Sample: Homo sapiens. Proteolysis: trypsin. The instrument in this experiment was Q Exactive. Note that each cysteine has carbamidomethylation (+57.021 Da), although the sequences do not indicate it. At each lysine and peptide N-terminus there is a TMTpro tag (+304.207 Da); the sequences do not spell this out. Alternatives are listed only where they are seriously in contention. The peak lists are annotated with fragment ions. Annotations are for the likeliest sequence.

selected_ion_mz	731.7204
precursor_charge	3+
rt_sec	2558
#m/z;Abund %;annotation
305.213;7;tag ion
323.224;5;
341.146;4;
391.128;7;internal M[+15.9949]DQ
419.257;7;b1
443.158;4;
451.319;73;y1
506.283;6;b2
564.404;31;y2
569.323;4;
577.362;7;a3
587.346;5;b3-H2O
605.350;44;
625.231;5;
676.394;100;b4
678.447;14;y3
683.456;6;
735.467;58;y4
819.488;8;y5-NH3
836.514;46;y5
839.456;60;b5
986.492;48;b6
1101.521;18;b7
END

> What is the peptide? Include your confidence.
1. NSVAYM[+15.9949]DQQTGNLK, 99%

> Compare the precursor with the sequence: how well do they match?
Theoretical m/z = 731.7204, thus error = 0.0 ppm.

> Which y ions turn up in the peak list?
y1, y2, y3, y4 and y5.